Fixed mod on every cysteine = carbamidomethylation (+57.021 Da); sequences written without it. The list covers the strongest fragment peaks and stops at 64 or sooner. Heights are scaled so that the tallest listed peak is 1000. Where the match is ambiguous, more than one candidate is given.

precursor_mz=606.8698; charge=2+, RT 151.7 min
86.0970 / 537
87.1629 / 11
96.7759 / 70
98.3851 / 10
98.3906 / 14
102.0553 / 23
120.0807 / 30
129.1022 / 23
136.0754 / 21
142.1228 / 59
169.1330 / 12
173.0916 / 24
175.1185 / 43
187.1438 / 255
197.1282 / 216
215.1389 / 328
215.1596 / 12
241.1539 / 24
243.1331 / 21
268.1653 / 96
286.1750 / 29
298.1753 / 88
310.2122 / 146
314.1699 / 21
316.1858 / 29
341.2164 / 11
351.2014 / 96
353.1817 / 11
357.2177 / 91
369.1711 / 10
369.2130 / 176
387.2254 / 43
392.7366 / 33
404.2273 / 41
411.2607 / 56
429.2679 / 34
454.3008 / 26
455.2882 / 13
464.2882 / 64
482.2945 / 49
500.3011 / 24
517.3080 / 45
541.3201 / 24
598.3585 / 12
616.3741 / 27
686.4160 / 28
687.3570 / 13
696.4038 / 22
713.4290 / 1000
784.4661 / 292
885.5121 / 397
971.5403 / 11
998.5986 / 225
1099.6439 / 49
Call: ITLTAPVLSAAR (confident)
Mods: none
Elemental formula: C54H97N15O16
Monoisotopic mass: 1211.7238 Da
Bonds covered: 9 of 11
Neutral mass: 1211.725 Da
Order taken from the database: S9-A11
Fragment ions:
86.0970 / 537 <Imm-L/I>
87.1629 / 11 <?>
96.7759 / 70 <?>
98.3851 / 10 <?>
98.3906 / 14 <?>
102.0553 / 23 <?>
120.0807 / 30 <?>
129.1022 / 23 <?>
136.0754 / 21 <?>
142.1228 / 59 <?>
169.1330 / 12 <?>
173.0916 / 24 <internal TA>
175.1185 / 43 <y1>
187.1438 / 255 <a2>
197.1282 / 216 <b2-18>
215.1389 / 328 <b2>
215.1596 / 12 <?>
241.1539 / 24 <?>
243.1331 / 21 <?>
268.1653 / 96 <internal APV>
286.1750 / 29 <internal LTA>
298.1753 / 88 <internal TLT-18>
310.2122 / 146 <b3-18>
314.1699 / 21 <?>
316.1858 / 29 <internal TLT>
341.2164 / 11 <?>
351.2014 / 96 <?>
353.1817 / 11 <?>
357.2177 / 91 <y7^2>
369.1711 / 10 <?>
369.2130 / 176 <internal TAPV>
387.2254 / 43 <internal TLTA>
392.7366 / 33 <y8^2>
404.2273 / 41 <y4>
411.2607 / 56 <b4-18>
429.2679 / 34 <b4>
454.3008 / 26 <?>
455.2882 / 13 <?>
464.2882 / 64 <?>
482.2945 / 49 <b5-18>
500.3011 / 24 <?>
517.3080 / 45 <y5>
541.3201 / 24 <y11-18^2>
598.3585 / 12 <p-17^2>
616.3741 / 27 <y6>
686.4160 / 28 <?>
687.3570 / 13 <?>
696.4038 / 22 <y7-17>
713.4290 / 1000 <y7>
784.4661 / 292 <y8>
885.5121 / 397 <y9>
971.5403 / 11 <?>
998.5986 / 225 <y10>
1099.6439 / 49 <y11>

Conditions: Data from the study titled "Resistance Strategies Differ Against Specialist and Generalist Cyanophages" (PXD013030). Conditions of this sample: organism: Synechococcus; treatment: cyanophage infection. Digestion enzyme: trypsin. The measurements used Q Exactive as the mass spectrometer and HCD for fragmentation.